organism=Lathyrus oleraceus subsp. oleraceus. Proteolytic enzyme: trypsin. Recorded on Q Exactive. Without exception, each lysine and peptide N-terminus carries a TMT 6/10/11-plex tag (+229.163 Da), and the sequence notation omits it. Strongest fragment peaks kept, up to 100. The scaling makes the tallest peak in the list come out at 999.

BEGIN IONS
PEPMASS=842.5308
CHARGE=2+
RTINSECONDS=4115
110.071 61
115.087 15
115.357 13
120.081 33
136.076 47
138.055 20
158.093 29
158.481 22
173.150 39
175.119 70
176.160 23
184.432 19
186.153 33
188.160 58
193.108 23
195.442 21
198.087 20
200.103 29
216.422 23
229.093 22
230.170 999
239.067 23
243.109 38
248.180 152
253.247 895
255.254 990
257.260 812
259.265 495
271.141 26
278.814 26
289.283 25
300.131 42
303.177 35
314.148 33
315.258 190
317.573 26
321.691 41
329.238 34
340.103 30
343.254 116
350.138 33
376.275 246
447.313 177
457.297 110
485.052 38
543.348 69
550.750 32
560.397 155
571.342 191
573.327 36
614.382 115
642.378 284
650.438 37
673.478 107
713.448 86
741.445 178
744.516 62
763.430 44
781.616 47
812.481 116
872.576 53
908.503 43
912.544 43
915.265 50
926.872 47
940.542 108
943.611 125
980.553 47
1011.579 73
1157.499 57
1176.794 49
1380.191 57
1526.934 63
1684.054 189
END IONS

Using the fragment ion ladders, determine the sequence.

The 2+ precursor ion, m/z 842.5308, has neutral mass 1683.047 Da.

y ions read from the C-terminal end; the starting point is water plus a proton (19.018):
y1 376.275: +357.257 = K(+229.16)
y2 447.313: +71.038 = A
y3 560.397: +113.084 = L/I
y4 673.478: +113.081 = L/I
y5 744.516: +71.038 = A
y6 872.576: +128.060 = Q
y7 943.611: +71.035 = A
The last y ion falls 740.44 short of MH+, which corresponds to residues not identified by this step

Starting from a proton (1.007), the b series reads from the N-terminus:
b1 343.254: +342.247 = L/I with the terminal +229.16
b2 457.297: +114.043 = N
b3 571.342: +114.045 = N
b4 642.378: +71.036 = A
b5 741.445: +99.067 = V
b6 812.481: +71.036 = A
b7 940.542: +128.061 = Q
b8 1011.579: +71.037 = A

Sequence matched: INNAVAQALLAK (theoretical mass 1683.045 Da). Telling L from I takes more than these masses.

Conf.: very high, 99%
Fragment annotation: 230.17 [whole tag]; 271.14 [internal AQA]; 300.13 [internal NNA]; 315.26 [a1+]; 343.25 [b1+]; 376.28 [y1+]; 447.31 [y2+]; 457.30 [b2+]; 543.35 [a3+]; 560.40 [y3+]; 571.34 [b3+]; 614.38 [y10++]; 642.38 [b4+]; 673.48 [y4+]; 713.45 [a5+]; 741.45 [b5+]; 744.52 [y5+]; 812.48 [b6+]; 872.58 [y6+]; 912.54 [a7+]; 940.54 [b7+]; 943.61 [y7+]; 1011.58 [b8+]; 1684.05 [parent+]